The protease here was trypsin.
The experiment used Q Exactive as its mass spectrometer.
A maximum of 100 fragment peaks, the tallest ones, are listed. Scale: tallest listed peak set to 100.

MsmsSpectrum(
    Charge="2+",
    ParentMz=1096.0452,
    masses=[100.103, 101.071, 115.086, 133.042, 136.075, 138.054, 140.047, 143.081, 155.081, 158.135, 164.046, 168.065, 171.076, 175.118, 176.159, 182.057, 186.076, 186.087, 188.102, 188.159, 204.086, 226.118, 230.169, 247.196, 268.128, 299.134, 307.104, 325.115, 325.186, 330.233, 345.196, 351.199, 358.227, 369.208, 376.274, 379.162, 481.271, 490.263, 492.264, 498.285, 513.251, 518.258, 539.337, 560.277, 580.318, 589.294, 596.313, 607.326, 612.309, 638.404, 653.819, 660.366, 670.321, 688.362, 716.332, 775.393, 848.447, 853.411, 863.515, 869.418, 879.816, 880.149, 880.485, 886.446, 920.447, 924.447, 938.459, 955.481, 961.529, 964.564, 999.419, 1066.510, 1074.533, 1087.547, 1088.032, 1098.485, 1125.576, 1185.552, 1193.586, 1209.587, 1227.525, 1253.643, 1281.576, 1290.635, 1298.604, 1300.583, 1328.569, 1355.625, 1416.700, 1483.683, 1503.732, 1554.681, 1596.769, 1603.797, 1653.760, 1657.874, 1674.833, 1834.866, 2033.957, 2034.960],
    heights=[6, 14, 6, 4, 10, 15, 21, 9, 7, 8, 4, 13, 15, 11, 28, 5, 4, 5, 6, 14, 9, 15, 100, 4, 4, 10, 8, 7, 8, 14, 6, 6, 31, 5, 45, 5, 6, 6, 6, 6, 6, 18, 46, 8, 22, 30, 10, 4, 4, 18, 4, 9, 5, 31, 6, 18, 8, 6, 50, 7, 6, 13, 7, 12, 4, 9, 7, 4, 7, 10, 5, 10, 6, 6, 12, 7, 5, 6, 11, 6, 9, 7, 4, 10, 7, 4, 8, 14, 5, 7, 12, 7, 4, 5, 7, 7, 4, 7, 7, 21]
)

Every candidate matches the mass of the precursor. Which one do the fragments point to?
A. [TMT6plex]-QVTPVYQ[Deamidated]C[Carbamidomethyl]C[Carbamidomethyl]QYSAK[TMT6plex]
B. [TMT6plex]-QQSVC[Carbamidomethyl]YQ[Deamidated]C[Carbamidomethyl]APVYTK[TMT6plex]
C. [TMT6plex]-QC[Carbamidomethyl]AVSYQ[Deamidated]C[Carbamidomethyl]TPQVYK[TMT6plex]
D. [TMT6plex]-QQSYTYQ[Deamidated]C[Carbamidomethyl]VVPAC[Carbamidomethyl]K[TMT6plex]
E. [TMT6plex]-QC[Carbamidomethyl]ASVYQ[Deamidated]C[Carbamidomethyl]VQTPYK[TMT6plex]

C, that is, [TMT6plex]-QC[Carbamidomethyl]AVSYQ[Deamidated]C[Carbamidomethyl]TPQVYK[TMT6plex]. Matching b and y ions: 2 for A, 3 for B, 16 for C, 4 for D and 11 for E.

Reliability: fairly high
Identified fragments:
ion	m/z
imm. Q	101.071
imm. C(cam)	133.042
imm. Y	136.075
cleaved tag	230.169
int PQV	325.186
a1	330.233
b1	358.227
y1	376.274
a2	490.263
b2	518.258
y2	539.337
b3	589.294
y3	638.404
a4	660.366
b4	688.362
b5	775.393
y5	863.515
b6-H2O	920.447
b6	938.459
y6	964.564
b8	1227.525
y8	1253.643
a9	1300.583
b9	1328.569
y9	1416.700
y10	1503.732